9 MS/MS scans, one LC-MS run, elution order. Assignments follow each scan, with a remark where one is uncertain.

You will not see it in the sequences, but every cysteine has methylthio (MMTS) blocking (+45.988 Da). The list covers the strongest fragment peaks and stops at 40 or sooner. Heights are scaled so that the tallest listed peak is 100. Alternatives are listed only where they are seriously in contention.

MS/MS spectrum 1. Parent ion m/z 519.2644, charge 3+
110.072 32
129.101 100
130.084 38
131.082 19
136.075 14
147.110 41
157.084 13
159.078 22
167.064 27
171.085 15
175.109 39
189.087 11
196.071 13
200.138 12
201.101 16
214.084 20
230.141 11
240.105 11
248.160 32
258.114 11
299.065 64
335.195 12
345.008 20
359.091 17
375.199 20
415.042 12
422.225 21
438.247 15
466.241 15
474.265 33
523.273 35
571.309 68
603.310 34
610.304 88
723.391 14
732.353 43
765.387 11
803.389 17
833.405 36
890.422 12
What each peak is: [(248.160, "y2 +TK"), (335.195, "y3 +S"), (422.225, "y4 +S"), (523.273, "y5 +T"), (610.304, "y6 +S"), (723.391, "y7 +I"), (833.405, "b8"), (129.101, "y1-H2O"), (130.084, "y1-NH3")]
ID: LKDSSSTNISTSSTK
Confidence: probable, 90%
Not ruled out: none in contention
Formula: C62H110N18O28
Explained intensity: 35%
Bond coverage: 6 of 14
Probably mixed in: GSSAEEVAER/2 at m/z 517.74, with y3 375.199, y4 474.265, y5 603.310, y6 732.353, y7 803.389, y8 890.422

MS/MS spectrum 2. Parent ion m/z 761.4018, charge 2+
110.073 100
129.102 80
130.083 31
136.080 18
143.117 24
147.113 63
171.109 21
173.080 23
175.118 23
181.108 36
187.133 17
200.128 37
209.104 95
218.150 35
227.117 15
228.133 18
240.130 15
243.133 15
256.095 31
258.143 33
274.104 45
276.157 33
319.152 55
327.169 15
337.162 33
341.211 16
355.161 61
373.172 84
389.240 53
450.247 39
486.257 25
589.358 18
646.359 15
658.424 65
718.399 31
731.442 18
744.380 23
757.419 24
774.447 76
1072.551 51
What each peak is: [(147.113, "y1 +K"), (276.157, "y2 +E"), (389.240, "y3 +L"), (1072.551, "y9"), (209.104, "b2 +HA"), (337.162, "b3 +Q"), (450.247, "b4 +L"), (129.102, "y1-H2O"), (258.143, "y2-H2O"), (319.152, "b3-H2O"), (181.108, "a2"), (110.073, "imm H")]
ID: HAQLPEEAKELEK
Confidence: secure, 99%
Not ruled out: none in contention
Formula: C66H108N18O23
Explained intensity: 44%
Bond coverage: 6 of 12

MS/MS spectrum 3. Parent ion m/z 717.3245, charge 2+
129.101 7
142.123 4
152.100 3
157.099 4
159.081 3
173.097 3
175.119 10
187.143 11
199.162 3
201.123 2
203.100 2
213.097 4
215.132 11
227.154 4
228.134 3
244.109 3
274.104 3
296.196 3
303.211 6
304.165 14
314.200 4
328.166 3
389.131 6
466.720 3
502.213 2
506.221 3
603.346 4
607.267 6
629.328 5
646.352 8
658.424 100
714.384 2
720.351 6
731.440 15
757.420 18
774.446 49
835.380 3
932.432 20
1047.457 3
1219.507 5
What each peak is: [(175.119, "y1 +R"), (304.165, "y2 +E"), (506.221, "y4 +SD"), (607.267, "y5 +T"), (720.351, "y6 +L"), (835.380, "y7 +D"), (932.432, "y8 +P"), (466.720, "y8++"), (1047.457, "y9 +D"), (1219.507, "y11 +GD"), (502.213, "b5"), (187.143, "a2"), (274.104, "internal-TGD"), (389.131, "internal-TGDD")]
ID: LTGDDPDLTSDER
Confidence: secure, 99%
Not ruled out: none in contention
Formula: C57H92N16O27
Explained intensity: 26%
Bond coverage: 9 of 12

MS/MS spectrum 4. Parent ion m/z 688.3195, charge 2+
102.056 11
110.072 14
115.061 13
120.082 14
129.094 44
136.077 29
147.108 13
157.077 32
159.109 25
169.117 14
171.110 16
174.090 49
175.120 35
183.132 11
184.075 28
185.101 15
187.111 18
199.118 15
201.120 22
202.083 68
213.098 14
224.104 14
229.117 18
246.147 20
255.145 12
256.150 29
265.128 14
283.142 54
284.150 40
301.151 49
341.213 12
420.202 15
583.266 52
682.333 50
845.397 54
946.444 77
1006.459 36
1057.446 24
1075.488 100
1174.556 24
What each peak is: [(175.120, "y1 +R"), (420.202, "y3 +NM"), (583.266, "y4 +Y"), (682.333, "y5 +V"), (845.397, "y6 +Y"), (946.444, "y7 +T"), (1075.488, "y8 +E"), (1174.556, "y9 +V"), (202.083, "b2 +NS"), (301.151, "b3 +V"), (283.142, "b3-H2O"), (229.117, "internal-VE"), (102.056, "imm E"), (136.077, "imm Y")]
ID: NSVETYVYNMR
Confidence: secure, 99%
Not ruled out: none in contention
Formula: C59H90N16O20S
Explained intensity: 53%
Bond coverage: 8 of 10
Protein: Luminal binding protein 2 (BiP2, A0A7S5WNE7)

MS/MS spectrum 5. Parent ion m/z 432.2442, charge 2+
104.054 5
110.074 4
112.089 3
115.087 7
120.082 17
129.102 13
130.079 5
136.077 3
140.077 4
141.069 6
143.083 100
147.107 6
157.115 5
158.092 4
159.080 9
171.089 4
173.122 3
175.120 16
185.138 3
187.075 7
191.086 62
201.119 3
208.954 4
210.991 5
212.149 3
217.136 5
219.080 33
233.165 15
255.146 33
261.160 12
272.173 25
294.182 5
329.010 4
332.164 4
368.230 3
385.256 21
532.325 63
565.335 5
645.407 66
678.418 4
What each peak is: [(175.120, "y1 +R"), (272.173, "y2 +P"), (385.256, "y3 +I"), (532.325, "y4 +F"), (645.407, "y5 +L"), (219.080, "b2 +SM"), (332.164, "b3 +L"), (158.092, "y1-NH3"), (255.146, "y2-NH3"), (368.230, "y3-NH3"), (191.086, "a2"), (233.165, "internal-LF-CO"), (261.160, "internal-LF"), (104.054, "imm M"), (120.082, "imm F")]
ID: SMLFIPR
Confidence: secure, 99%
Not ruled out: none in contention
Formula: C40H66N10O9S
Explained intensity: 63%
Bond coverage: 5 of 6
Protein: Xaa-Pro dipeptidase (KY290_032695, A0ABQ7UCV2)

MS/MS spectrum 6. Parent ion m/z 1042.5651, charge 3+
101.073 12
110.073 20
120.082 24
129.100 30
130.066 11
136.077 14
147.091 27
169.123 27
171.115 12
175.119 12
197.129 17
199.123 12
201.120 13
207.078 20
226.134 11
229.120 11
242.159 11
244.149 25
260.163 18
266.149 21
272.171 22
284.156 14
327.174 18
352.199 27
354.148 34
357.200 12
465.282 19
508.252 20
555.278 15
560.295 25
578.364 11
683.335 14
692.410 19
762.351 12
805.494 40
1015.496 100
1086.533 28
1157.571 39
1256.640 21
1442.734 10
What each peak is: [(175.119, "y1 +R"), (560.295, "y4 +THF"), (762.351, "y6 +SD"), (1015.496, "y9 +PGV"), (508.252, "y9++"), (1086.533, "y10 +A"), (1157.571, "y11 +A"), (1256.640, "y12 +V"), (1442.734, "y14 +SV"), (352.199, "b3 +ITH"), (465.282, "b4 +I"), (578.364, "b5 +I"), (692.410, "b6 +N"), (805.494, "b7 +L"), (197.129, "b2-H2O"), (171.115, "internal-VA"), (229.120, "internal-LD"), (555.278, "internal-PTQLD"), (683.335, "internal-PTQLDQ"), (110.073, "imm H"), (120.082, "imm F")]
ID: ITHIINLPTQLDQPVSVVAAPGVSDTHFR
Confidence: probable, 90%
Not ruled out: none in contention
Formula: C140H225N39O42
Explained intensity: 58%
Bond coverage: 13 of 28

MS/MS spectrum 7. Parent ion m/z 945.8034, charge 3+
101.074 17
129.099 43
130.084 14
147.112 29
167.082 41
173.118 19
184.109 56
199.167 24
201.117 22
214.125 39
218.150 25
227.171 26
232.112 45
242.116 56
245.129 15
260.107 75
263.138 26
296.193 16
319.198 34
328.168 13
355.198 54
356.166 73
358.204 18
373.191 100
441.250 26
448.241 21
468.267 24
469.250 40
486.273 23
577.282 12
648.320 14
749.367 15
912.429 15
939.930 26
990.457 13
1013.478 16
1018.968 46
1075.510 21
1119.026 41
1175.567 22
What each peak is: [(147.112, "y1 +K"), (218.150, "y2 +A"), (319.198, "y3 +T"), (448.241, "y4 +E"), (577.282, "y5 +E"), (648.320, "y6 +A"), (749.367, "y7 +T"), (912.429, "y8 +Y"), (1013.478, "y9 +T"), (939.930, "y17++"), (990.457, "y18++ +T"), (1018.968, "y19++ +G"), (1075.510, "y20++ +L"), (1119.026, "y21++ +S"), (1175.567, "y22++ +L"), (260.107, "b2 +QM"), (373.191, "b3 +L"), (486.273, "b4 +L"), (130.084, "y1-NH3"), (356.166, "b3-NH3"), (468.267, "b4-H2O"), (469.250, "b4-NH3"), (232.112, "a2")]
ID: QMLLLSLGTGTTSEFDKTYTAEETAK
Confidence: secure, 99%
Not ruled out: none in contention
Formula: C123H199N29O45S
Explained intensity: 59%
Bond coverage: 17 of 25
Protein: Patatin-T5 (P15478)

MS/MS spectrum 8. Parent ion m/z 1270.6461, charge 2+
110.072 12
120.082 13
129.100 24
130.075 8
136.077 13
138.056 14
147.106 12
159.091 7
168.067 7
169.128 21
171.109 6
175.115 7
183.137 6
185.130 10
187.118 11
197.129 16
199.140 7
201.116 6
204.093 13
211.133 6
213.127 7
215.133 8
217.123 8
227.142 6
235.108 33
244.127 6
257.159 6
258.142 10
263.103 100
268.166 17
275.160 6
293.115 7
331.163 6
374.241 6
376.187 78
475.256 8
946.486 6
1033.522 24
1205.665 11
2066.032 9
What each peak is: [(374.241, "y3 +VQK"), (1205.665, "y11"), (2066.032, "y18"), (1033.522, "y18++"), (263.103, "b2 +DF"), (376.187, "b3 +L"), (475.256, "b4 +V"), (258.142, "y2-NH3"), (235.108, "a2"), (197.129, "internal-VP"), (268.166, "internal-PVA"), (293.115, "internal-YE"), (120.082, "imm F"), (136.077, "imm Y"), (159.091, "imm W")]
ID: DFLVPVAWYEDGSRPGYTIVQK
Confidence: uncertain, 60%
Not ruled out: anything else (uncertain, 40%)

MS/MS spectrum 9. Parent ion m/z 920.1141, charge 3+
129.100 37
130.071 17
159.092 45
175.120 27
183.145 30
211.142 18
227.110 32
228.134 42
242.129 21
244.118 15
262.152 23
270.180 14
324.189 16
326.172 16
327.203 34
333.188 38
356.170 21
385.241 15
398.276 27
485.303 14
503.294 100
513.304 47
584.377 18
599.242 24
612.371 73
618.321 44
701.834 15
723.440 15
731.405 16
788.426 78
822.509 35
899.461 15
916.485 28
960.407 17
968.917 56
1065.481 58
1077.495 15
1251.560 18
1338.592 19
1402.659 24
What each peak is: [(175.120, "y1 +R"), (262.152, "y2 +S"), (333.188, "y3 +A"), (503.294, "y5 +GL"), (618.321, "y6 +D"), (731.405, "y7 +L"), (788.426, "y8 +G"), (916.485, "y9 +Q"), (1065.481, "y10 +C"), (1251.560, "y11 +W"), (1338.592, "y12 +S"), (968.917, "y18++"), (513.304, "b5"), (612.371, "b6 +V"), (822.509, "b8 +PL"), (899.461, "y9-NH3"), (960.407, "y18-NH3++"), (326.172, "b3-NH3"), (584.377, "a6"), (270.180, "internal-GLV"), (398.276, "internal-KGLV"), (599.242, "internal-PGSNNE"), (159.092, "imm W")]
ID: VDKGLVPLPGSNNESWCQGLDGLASR
Confidence: secure, 99%
Not ruled out: none in contention
Formula: C117H188N34O39S2
Explained intensity: 69%
Bond coverage: 14 of 25

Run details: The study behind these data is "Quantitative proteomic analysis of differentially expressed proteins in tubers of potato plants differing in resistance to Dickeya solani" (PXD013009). The sample was prepared from Solanum tuberosum. The study compares tuber proteomes of potato cultivars and diploid Solanum hybrid clones that are highly resistant or susceptible to the soft-rot bacterium Dickeya solani. Tubers were wounded and inoculated with bacteria, mock-inoculated with water, or left intact, and sampled 8 hours later for label-free proteomics. Lyophilized tuber tissue solubilized in ammonium bicarbonate/SDS, acetone precipitated, Lys-C and trypsin digested; nanoACQUITY BEH C18 nano-LC (5-35% acetonitrile, 180 min) coupled to Q Exactive, data-dependent MS/MS. The sample: material: tuber tissue. The sample was digested using trypsin. The measurements were made on Q Exactive.